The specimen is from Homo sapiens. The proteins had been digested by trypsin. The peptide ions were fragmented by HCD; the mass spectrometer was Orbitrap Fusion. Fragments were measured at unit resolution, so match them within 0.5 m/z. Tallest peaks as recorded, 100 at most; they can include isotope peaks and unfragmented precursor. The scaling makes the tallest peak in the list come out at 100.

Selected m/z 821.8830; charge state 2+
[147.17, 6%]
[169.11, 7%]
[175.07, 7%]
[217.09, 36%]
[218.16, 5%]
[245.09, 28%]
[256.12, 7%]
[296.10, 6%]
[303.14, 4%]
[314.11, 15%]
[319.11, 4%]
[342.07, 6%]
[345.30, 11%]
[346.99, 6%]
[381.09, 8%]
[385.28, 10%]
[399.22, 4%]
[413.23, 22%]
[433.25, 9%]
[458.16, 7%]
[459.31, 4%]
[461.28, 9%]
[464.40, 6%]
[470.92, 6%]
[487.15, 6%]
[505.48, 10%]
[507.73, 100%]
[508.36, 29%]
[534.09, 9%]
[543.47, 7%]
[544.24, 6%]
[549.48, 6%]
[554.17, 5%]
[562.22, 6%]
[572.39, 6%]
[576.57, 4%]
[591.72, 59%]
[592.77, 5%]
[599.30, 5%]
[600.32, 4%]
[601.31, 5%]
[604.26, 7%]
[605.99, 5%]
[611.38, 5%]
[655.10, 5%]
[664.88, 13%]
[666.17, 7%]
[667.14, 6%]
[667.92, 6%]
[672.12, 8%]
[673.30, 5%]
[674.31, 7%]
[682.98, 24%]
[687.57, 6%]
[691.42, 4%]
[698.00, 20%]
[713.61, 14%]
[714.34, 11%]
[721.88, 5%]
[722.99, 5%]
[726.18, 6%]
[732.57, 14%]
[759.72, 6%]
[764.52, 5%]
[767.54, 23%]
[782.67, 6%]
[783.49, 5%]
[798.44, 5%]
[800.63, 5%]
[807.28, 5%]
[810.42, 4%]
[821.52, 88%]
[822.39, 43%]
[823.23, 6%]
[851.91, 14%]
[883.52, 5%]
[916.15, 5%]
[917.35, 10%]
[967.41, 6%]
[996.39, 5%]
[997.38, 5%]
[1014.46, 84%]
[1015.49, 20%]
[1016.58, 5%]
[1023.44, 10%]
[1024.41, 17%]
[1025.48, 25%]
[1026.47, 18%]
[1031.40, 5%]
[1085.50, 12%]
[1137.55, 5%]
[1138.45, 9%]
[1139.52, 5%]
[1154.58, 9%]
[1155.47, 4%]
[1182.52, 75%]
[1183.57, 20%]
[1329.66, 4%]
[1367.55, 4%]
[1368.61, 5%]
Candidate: SEPFPAPPEDDAATAK, 99%
PTMs: none
Elemental formula: C72H107N17O27
Error: -0.5 ppm
Bonds covered: 10 of 15
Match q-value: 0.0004
Assigned peaks: 147.17 -> y1, 218.16 -> y2, 319.11 -> y3, 691.42 -> y7, 917.35 -> y9, 1014.46 -> y10, 507.73 -> y10²⁺, 1085.50 -> y11, 1182.52 -> y12, 591.72 -> y12²⁺, 1329.66 -> y13, 714.34 -> y14²⁺, 217.09 -> b2, 314.11 -> b3, 674.31 -> y7-NH3, 996.39 -> y10-H2O, 997.38 -> y10-NH3, 296.10 -> b3-H2O, 611.38 -> b6-H2O, 433.25 -> a4, 601.31 -> a6, 461.28 -> y5 or b4, 1015.49 -> y10 13C, 1183.57 -> y12 13C